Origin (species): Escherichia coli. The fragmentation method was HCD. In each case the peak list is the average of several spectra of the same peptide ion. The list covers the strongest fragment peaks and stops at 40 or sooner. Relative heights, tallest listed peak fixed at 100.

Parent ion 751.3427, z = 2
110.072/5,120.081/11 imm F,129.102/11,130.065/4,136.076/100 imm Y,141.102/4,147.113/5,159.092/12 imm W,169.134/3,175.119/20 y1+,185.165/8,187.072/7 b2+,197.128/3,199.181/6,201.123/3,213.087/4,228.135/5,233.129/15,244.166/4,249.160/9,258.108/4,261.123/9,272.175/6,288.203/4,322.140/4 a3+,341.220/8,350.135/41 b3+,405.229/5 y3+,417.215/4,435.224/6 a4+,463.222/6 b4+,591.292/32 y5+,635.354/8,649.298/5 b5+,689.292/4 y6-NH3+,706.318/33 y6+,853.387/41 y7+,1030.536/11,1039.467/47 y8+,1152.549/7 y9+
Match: ADYIWFN(+0.98)GEMVR (0.99)
PTMs: deamidation on N7 | Formula: C69H96N16O20S | Bonds covered: 8 of 11 | Protein's organism: Escherichia coli